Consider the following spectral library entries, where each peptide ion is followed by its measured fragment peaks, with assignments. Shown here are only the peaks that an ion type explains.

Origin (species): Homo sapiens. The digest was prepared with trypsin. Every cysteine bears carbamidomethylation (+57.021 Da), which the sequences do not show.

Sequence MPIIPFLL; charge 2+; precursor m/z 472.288
120.083(245)[immonium F] 132.104(415)[y1+]
229.099(175)[b2+] 245.187(341)[y2+]
324.171(140)[b3-H2O+] 455.269(498)[b4+]
552.323(88)[b5+] 671.398(355)[a6+]
699.395(999)[b6+] 784.484(263)[a7+]
812.479(569)[b7+] 812.526(123)[y7+]
Match confidence: confident, 99%

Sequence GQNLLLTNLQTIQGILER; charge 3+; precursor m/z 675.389
101.072(232)[immonium Q] 186.088(363)[b2+]
300.134(605)[b3+] 304.161(210)[y2+]
413.218(394)[b4+] 417.241(363)[y3+]
526.300(341)[b5+] 530.326(206)[y4+]
570.319(180)[y5-NH3+] 587.358(886)[y5+]
611.390(155)[a6+] 622.364(260)[b6-NH3+]
639.395(183)[b6+] 697.410(136)[y6-H2O+]
698.380(412)[y6-NH3+] 715.400(999)[y6+]
741.433(194)[y13-NH3++] 749.938(136)[y13++]
828.502(363)[y7+] 912.516(155)[y8-NH3+]
929.544(420)[y8+] 950.541(188)[b9-NH3+]
967.545(158)[b9+] 1039.594(323)[y9-H2O+]
1057.584(234)[y9+] 1170.686(169)[y10+]
1196.676(155)[b11+] 1367.775(232)[y12-H2O+]
1385.779(283)[y12+]
Match confidence: confident, 99%